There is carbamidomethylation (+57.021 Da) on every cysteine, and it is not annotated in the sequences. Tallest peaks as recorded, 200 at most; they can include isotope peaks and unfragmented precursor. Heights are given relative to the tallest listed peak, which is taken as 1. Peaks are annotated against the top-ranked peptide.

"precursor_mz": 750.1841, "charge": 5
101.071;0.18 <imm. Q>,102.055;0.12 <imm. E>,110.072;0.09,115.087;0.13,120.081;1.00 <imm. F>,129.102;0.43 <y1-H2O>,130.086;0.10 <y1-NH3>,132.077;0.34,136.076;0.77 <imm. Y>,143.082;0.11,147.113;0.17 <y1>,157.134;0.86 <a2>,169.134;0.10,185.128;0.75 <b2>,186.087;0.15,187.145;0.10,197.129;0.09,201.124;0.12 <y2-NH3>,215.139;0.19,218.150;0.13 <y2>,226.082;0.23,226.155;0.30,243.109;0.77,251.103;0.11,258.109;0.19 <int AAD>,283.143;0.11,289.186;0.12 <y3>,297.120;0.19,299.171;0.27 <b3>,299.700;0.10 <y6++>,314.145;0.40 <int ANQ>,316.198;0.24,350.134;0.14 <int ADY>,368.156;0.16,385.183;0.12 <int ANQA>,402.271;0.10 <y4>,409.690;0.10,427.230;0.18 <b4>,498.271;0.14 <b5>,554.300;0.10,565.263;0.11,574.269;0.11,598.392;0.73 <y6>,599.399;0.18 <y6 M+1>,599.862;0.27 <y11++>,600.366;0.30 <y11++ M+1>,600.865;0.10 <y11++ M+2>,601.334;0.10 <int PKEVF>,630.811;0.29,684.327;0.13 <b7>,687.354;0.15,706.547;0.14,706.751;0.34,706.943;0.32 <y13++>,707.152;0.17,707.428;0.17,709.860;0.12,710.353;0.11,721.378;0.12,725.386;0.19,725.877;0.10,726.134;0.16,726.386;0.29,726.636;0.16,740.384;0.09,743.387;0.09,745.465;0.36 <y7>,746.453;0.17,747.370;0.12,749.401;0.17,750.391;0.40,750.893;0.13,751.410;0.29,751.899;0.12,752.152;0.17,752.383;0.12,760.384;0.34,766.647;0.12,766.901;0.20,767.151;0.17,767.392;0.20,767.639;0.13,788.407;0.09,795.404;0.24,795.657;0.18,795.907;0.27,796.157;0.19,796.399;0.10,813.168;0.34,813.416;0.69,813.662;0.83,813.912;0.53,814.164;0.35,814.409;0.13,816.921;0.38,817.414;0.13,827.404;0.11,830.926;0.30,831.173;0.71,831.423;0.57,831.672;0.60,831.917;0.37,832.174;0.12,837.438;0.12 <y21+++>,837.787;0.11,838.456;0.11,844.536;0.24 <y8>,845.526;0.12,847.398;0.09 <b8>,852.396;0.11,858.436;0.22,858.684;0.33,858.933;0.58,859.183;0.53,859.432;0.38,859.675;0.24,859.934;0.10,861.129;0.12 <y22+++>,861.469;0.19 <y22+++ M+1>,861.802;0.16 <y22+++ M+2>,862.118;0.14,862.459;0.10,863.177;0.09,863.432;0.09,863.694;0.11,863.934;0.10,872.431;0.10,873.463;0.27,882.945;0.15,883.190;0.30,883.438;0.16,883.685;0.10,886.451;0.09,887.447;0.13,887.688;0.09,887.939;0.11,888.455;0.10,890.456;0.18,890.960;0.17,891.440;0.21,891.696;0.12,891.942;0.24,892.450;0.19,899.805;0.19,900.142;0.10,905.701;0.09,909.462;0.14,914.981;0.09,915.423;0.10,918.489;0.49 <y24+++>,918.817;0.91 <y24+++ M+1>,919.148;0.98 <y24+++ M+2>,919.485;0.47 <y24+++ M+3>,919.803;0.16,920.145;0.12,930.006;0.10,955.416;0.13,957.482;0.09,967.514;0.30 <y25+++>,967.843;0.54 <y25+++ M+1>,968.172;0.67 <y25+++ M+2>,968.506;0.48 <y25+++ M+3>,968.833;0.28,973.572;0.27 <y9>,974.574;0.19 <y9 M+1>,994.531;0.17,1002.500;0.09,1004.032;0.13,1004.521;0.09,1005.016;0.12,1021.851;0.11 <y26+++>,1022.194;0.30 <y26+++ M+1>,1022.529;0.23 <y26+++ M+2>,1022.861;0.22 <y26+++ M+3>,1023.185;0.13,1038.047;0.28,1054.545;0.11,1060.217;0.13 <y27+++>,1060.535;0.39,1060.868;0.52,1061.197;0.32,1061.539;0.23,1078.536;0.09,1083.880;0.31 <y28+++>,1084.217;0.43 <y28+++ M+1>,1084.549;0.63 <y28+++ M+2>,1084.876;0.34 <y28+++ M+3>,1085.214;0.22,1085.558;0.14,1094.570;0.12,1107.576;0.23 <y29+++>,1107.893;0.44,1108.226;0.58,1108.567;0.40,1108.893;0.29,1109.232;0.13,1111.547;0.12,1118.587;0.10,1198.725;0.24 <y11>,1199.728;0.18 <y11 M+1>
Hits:
1. LANQAADYFGDAFKQCQYKDTLPKEVFPVLAAK | very high, 99%
Explained intensity: 38% | Bonds covered: 20 of 32 | Species: Homo sapiens | Neutral mass: 3745.884 Da

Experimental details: Taxon: Homo sapiens. Conditions of this sample: extract: whole proteome; method: triplex SILAC (light/medium/heavy), basic reversed-phase fractionation, Q Exactive; silac mix: light lenalidomide 1 uM, medium lenalidomide 10 uM, heavy DMSO; fraction: 04. The digestion used trypsin. Dissociation method: HCD.